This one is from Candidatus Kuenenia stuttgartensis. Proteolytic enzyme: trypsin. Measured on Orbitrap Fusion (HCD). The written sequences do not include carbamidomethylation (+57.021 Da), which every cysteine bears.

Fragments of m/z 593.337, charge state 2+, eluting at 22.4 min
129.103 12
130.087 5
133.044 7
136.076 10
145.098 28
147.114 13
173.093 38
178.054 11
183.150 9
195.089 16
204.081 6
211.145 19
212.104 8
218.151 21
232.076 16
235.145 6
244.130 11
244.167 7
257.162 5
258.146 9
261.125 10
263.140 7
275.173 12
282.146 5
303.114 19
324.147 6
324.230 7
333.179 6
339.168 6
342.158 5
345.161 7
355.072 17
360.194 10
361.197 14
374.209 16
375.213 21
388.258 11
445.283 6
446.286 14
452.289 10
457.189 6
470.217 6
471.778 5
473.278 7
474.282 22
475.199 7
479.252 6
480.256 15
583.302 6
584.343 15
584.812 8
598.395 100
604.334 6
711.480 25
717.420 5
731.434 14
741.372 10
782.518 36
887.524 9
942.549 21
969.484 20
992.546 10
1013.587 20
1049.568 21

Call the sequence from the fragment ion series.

The precursor ion at m/z 593.337 carries charge 2+, so its neutral mass is 1184.659 Da.

y series, read from the C-terminus, beginning at water plus a proton (19.018):
y1 147.114: +128.096 = K
y2 275.173: +128.059 = Q
y3 388.258: +113.085 = L/I
y5 598.395: +210.137 = a gap that may be L/I + P (this step gives no order)
y6 711.480: +113.085 = L/I
y7 782.518: +71.038 = A
y8 942.549: +160.031 = C(+57.02)
y9 1013.587: +71.038 = A
Intact peptide (MH+) less the final y ion: 172.08 = a gap that may be A + T (this step gives no order)

From a start of one proton (1.007), the b ions read from the N-terminal end:
b2 173.093: +172.086 = a gap that may be A + T (this step gives no order)
b3 244.130: +71.037 = A
b5 475.199: +231.069 = a gap that may be A + C(+57.02) (this step gives no order)

Sequence with mass gaps: <gap 172.086>ACAL<gap 210.137>LQK. Read L as L or I.

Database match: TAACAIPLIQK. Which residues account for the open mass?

TA accounts for the 172.086 gap (calc. 172.085).
PL accounts for the 210.137 gap (calc. 210.137).
Calculated mass 1184.659 Da; observed 1184.659 Da.

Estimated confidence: firm
Labelled peaks:
129.103  y1-H2O
130.087  y1-NH3
133.044  immonium C(cam)
145.098  a2
147.114  y1
173.093  b2
183.150  int IP-CO
204.081  int AC-CO
211.145  int IP
232.076  int AC
244.130  b3
257.162  y2-H2O
258.146  y2-NH3
275.173  y2
303.114  int AAC
324.230  int IPL
345.161  int CAI
388.258  y3
452.289  int PLIQ
457.189  b5-H2O
471.778  y8^2
475.199  b5
598.395  y5
711.480  y6
782.518  y7
942.549  y8
1013.587  y9
Likely interfering peptide: HGFQLSALDAK (2+), giving b2 195.089, y2 218.151, y3 333.179, b3 342.158, b4 470.217, b5 583.302, y6 604.334, y7 717.420, b7 741.372, b9 969.484, y9 992.546, y10 1049.568